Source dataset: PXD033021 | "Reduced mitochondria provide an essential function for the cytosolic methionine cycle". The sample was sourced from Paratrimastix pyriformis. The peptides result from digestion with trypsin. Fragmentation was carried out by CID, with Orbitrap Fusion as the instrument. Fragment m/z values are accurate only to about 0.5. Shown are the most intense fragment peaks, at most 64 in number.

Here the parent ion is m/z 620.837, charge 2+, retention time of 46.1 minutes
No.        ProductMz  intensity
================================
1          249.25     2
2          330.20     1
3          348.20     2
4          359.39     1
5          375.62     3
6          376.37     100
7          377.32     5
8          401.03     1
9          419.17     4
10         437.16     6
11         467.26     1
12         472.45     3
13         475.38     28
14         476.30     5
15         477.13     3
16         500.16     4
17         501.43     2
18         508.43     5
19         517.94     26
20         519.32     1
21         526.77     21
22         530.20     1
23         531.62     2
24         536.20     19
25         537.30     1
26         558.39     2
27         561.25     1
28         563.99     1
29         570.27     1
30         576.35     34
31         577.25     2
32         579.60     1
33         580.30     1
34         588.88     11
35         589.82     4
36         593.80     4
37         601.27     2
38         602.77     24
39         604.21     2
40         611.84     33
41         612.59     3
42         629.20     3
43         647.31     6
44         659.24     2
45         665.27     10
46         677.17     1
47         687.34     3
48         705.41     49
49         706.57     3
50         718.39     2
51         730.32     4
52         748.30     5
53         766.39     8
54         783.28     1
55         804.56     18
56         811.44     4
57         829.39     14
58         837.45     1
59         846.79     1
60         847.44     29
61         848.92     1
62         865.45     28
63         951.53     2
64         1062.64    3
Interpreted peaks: 376.37 -> y1 +K(+229.16); 475.38 -> y2 +V; 576.35 -> y3 +T; 705.41 -> y4 +E; 804.56 -> y5 +V; 951.53 -> y6 +M(+15.99); 526.77 -> y7^2+ +T; 437.16 -> b4; 536.20 -> b5 +V; 665.27 -> b6 +E; 766.39 -> b7 +T; 865.45 -> b8 +V; 687.34 -> y4-H2O; 517.94 -> y7-H2O^2+; 419.17 -> b4-H2O; 647.31 -> b6-H2O; 748.30 -> b7-H2O; 847.44 -> b8-H2O; 611.84 -> prec-H2O^2+; 377.32 -> y1 isotope; 537.30 -> b5 isotope; 577.25 -> y3 isotope; 706.57 -> y4 isotope
Peptide call: TSTM(+15.99)VETVK(+229.16), 99%
Modified residues: oxidation on M4 and a TMT 6/10/11-plex tag on K9
Formula: C49[13C]4H94N11[15N]O19S
Monoisotopic mass: 1239.6583 Da
Backbone bonds with an ion: 7 of 8
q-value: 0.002
Protein: Histone H2A (PAPYR_2295, A0ABQ8UQ26)
Protein positions: 11-19
Species: Paratrimastix pyriformis
Stretches of unproven order: T1-S2